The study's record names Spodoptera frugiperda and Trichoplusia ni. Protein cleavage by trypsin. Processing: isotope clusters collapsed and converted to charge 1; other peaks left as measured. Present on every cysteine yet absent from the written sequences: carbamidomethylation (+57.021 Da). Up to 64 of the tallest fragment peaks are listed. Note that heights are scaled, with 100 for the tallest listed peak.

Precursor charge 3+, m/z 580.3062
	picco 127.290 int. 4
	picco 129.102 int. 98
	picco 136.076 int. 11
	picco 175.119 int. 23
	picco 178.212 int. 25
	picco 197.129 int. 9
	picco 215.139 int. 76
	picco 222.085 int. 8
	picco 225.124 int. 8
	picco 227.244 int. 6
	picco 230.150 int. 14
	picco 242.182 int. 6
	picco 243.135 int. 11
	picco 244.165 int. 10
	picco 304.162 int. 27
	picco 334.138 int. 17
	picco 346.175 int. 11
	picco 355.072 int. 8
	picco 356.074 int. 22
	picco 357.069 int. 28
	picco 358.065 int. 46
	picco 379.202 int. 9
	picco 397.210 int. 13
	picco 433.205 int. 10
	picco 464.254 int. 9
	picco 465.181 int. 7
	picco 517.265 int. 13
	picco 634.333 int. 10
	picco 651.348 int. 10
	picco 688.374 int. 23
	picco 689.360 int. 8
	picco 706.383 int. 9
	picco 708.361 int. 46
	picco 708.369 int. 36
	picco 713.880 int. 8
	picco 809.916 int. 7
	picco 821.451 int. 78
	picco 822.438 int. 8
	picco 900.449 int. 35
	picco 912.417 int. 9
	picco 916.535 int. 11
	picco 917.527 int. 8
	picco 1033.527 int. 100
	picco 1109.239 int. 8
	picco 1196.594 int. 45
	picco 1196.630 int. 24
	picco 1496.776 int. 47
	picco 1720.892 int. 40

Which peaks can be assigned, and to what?
175.119,y_1+
304.162,y_2+
433.205,y_3+
708.369,y_5+
821.451,y_6+
1033.527,y_8+
517.265,y_8++
1196.594,y_9+
1496.776,y_12+
243.135,b_2+
706.383,b_6+
346.175,y_5-NH3++
225.124,b_2-H2O+
397.210,b_4-H2O+
688.374,b_6-H2O+
900.449,b_8-H2O+
215.139,a_2+
230.150,int(TK)
464.254,int(ATKY)
136.076,immonium Y

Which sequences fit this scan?
ELATKYPDIKFEER, 0.99